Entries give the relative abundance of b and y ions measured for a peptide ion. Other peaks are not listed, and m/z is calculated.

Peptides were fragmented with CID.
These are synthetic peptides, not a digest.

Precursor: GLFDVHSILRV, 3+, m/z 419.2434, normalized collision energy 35
171.113 8 b2
362.727 5 y6++
412.261 2 y7++
469.775 7 y8++
543.309 100 y9++

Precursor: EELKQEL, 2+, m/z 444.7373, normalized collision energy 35
132.102 22 y1
259.092 8 b2
261.145 11 y2
315.695 29 y5++
372.177 21 b3
379.190 14 b6++
380.216 6 y6++
389.203 68 y3
500.271 33 b4
517.298 100 y4
628.330 3 b5
630.382 30 y5
757.373 14 b6
759.425 5 y6

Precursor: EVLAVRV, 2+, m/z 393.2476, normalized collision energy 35
229.118 6 b2
274.187 100 y2
279.192 12 y5++
334.708 2 b6++
342.202 2 b3
373.256 24 y3
413.239 2 b4
444.293 16 y4
557.377 17 y5

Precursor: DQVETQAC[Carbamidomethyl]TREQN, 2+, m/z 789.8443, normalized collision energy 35
244.093 5 b2
343.161 7 b3
472.204 8 b4
546.263 8 y4
573.251 7 b5
647.311 16 y5
659.788 16 b11++
668.302 19 y11++
701.310 3 b6
723.818 100 b12++
772.347 82 b7
807.341 18 y6
878.378 20 y7
932.378 8 b8
1033.426 3 b9
1107.485 19 y9
1189.527 27 b10
1236.527 12 y10
1318.569 12 b11
1335.596 2 y11

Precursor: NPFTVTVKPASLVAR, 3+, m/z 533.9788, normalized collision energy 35
173.116 1 y3++
175.119 2 y1
212.103 6 b2
229.658 2 y4++
246.156 3 y2
345.224 8 y3
357.219 39 y7++
359.171 8 b3
421.266 16 y8++
444.253 6 b8++
458.309 4 y4
460.219 6 b4
470.801 16 y9++
492.779 2 b9++
521.324 100 y10++
528.298 16 b10++
545.341 10 y5
559.287 2 b5
570.859 33 y11++
571.814 22 b11++
616.378 5 y6
621.382 81 y12++
628.356 2 b12++
660.335 3 b6
677.890 2 b13++
694.917 65 y13++
713.430 47 y7
743.443 10 y14++
759.404 7 b7
841.525 2 y8
887.499 2 b8

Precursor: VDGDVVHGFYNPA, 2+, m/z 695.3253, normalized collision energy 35
301.151 7 y3
387.151 3 b4
390.188 1 b8++
403.185 1 y7++
464.214 4 y4
486.219 4 b5
502.253 2 y9++
545.254 2 b10++
585.288 7 b6
588.278 6 y11++
602.275 12 b11++
611.282 1 y5
645.791 3 y12++
650.801 19 b12++
668.304 12 y6
722.347 7 b7
779.368 1 b8
805.363 10 y7
904.431 7 y8
926.437 15 b9
1003.500 3 y9
1089.500 24 b10
1175.548 3 y11
1203.543 100 b11

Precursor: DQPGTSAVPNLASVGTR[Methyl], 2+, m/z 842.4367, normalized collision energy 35
347.204 1 y3
533.304 2 y5
604.341 2 y6
657.284 3 b7
720.894 100 y15++
756.352 17 b8
784.923 2 y16++
928.521 58 y9
1027.589 10 y10
1080.532 1 b11
1098.627 5 y11
1151.569 1 b12
1185.659 5 y12
1440.781 2 y15

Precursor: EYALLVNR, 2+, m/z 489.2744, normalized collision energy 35
175.119 14 y1
289.162 48 y2
293.113 5 b2
307.703 2 y5++
343.221 6 y6++
364.150 5 b3
388.230 86 y3
424.753 7 y7++
477.234 26 b4
501.314 100 y4
590.318 14 b5
614.398 16 y5
685.436 17 y6
689.387 4 b6
803.430 4 b7
848.499 11 y7

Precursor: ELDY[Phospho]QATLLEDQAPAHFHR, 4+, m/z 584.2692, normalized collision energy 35
199.440 1 y4+++
243.134 2 b2
298.656 2 y4++
358.161 2 b3
360.177 1 y9+++
382.701 6 y6++
403.192 3 y10+++
418.220 5 y7++
440.886 22 y11+++
459.246 2 y3
478.581 15 y12+++
482.249 9 y8++
512.264 10 y13+++
535.943 4 y14+++
539.763 33 y9++
596.305 2 y4
601.191 1 b4
604.284 100 y10++
659.639 2 y16+++
660.826 89 y11++
667.342 1 y5
697.981 6 y17+++
717.368 16 y12++
720.653 1 b18+++
729.249 6 b5
764.395 2 y6
767.892 10 y13++
800.286 6 b6
803.410 2 y14++
835.432 1 y7
901.334 8 b7
1014.418 13 b8
1127.502 1 b9

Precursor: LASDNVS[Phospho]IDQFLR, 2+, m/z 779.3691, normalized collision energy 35
272.160 9 b3
288.203 14 y2
387.187 10 b4
396.224 2 y6++
435.271 61 y3
479.723 7 y7++
501.230 19 b5
529.258 7 y8++
563.330 43 y4
586.279 15 y9++
600.299 59 b6
678.357 100 y5
687.308 61 y11++
722.827 73 y12++
767.297 30 b7
791.441 30 y6
880.381 26 b8
958.439 92 y7
995.408 14 b9
1057.508 23 y8
1123.467 6 b10
1171.551 14 y9
1270.535 6 b11
1286.578 17 y10
1373.610 7 y11
1383.619 7 b12

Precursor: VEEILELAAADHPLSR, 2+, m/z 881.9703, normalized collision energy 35
262.151 2 y2
358.161 9 b3
375.235 1 y3
469.246 2 y9++
471.245 7 b4
472.288 47 y4
525.788 1 y10++
584.329 7 b5
590.309 2 y11++
609.347 100 y5
646.330 6 b12++
694.856 9 b13++
703.394 10 y13++
713.372 24 b6
724.374 41 y6
751.398 3 b14++
767.915 22 y14++
795.411 62 y7
826.456 14 b7
832.436 8 y15++
866.448 86 y8
897.493 15 b8
937.485 89 y9
968.530 23 b9
1039.567 14 b10
1050.569 46 y10
1154.594 4 b11
1179.612 39 y11
1291.653 33 b12
1292.696 43 y12
1388.706 4 b13
1405.780 3 y13
1501.790 7 b14
1534.822 2 y14
1588.822 5 b15

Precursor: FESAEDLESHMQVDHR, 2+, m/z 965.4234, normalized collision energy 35
312.178 34 y2
427.205 4 y3
505.235 1 y8++
526.273 3 y4
564.230 1 b5
626.299 2 y10++
654.332 10 y5
679.257 5 b6
683.812 5 y11++
748.333 2 y12++
783.852 5 y13++
785.372 22 y6
792.341 3 b7
809.838 1 b14++
827.368 22 y14++
878.368 2 b15++
891.889 5 y15++
921.384 9 b8
922.431 15 y7
1008.416 1 b9
1009.463 38 y8
1138.506 21 y9
1145.475 12 b10
1251.590 26 y10
1276.515 14 b11
1366.617 13 y11
1404.574 14 b12
1495.659 4 y12
1503.642 17 b13
1618.669 100 b14
1653.729 2 y14
1755.728 11 b15

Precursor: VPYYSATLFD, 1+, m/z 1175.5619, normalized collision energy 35
360.192 1 b3
495.245 4 y4
523.255 8 b4
566.282 2 y5
610.287 5 b5
653.314 6 y6
681.324 21 b6
782.372 22 b7
816.377 8 y7
895.456 100 b8
979.441 10 y8
1042.524 93 b9
1076.494 7 y9

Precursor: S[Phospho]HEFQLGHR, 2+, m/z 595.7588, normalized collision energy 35
175.119 11 y1
305.065 25 b2
305.675 6 y5++
312.178 12 y2
355.121 2 b5++
369.199 41 y3
379.209 2 y6++
411.663 2 b6++
434.107 31 b3
440.173 5 b7++
443.730 10 y7++
482.283 41 y4
508.703 11 b8++
512.260 62 y8++
581.176 49 b4
610.342 29 y5
709.234 19 b5
757.410 100 y6
822.318 18 b6
879.340 5 b7
886.453 57 y7
1016.399 14 b8